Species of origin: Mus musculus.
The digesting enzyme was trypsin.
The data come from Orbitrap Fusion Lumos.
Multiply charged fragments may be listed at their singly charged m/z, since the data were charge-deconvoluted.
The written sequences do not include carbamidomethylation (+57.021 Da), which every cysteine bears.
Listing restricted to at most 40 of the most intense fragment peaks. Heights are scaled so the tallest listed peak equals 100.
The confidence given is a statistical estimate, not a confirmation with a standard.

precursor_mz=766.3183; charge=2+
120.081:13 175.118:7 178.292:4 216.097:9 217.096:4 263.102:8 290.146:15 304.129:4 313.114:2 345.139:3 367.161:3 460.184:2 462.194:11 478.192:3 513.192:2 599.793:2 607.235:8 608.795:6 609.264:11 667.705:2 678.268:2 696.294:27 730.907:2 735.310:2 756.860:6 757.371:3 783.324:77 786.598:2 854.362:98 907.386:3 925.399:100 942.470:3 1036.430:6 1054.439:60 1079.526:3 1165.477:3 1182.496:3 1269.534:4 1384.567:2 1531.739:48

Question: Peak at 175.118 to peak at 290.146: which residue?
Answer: Spacing 115.028 -> aspartate (D), residue mass 115.027.

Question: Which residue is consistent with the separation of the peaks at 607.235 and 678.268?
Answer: The residue mass of alanine (A) is 71.037, which matches the gap of 71.033.

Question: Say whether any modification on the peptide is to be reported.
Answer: Yes - formylation on S2.

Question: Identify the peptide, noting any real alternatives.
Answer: FS[+27.9949]SQEAASSFGDDR
Assignment confidence: highly likely, 85%
Competing matches: none

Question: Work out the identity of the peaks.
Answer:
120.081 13 imm(F)
175.118 7 y1
178.292 4 ?
216.097 9 internal SQ
217.096 4 ?
263.102 8 b2
290.146 15 y2
304.129 4 ?
313.114 2 ?
345.139 3 internal SQE
367.161 3 ?
460.184 2 b4-H2O
462.194 11 y4
478.192 3 b4
513.192 2 ?
599.793 2 ?
607.235 8 b5
608.795 6 ?
609.264 11 y5
667.705 2 ?
678.268 2 b6
696.294 27 y6
730.907 2 ?
735.310 2 ?
756.860 6 ?
757.371 3 ?
783.324 77 y7
786.598 2 ?
854.362 98 y8
907.386 3 y9-H2O
925.399 100 y9
942.470 3 ?
1036.430 6 y10-H2O
1054.439 60 y10
1079.526 3 ?
1165.477 3 y11-NH3
1182.496 3 y11
1269.534 4 y12
1384.567 2 y13
1531.739 48 ?

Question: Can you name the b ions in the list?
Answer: b2, b4, b5 and b6.

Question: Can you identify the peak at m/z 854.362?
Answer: Ion: y8. m/z: 854.362. Corresponds to the last 8 residues (ASSFGDDR), charge 1+.

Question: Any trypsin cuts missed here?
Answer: None present.

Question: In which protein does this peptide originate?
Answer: Propionyl-CoA carboxylase alpha chain, mitochondrial (Pcca, Q91ZA3), residues 240 to 253.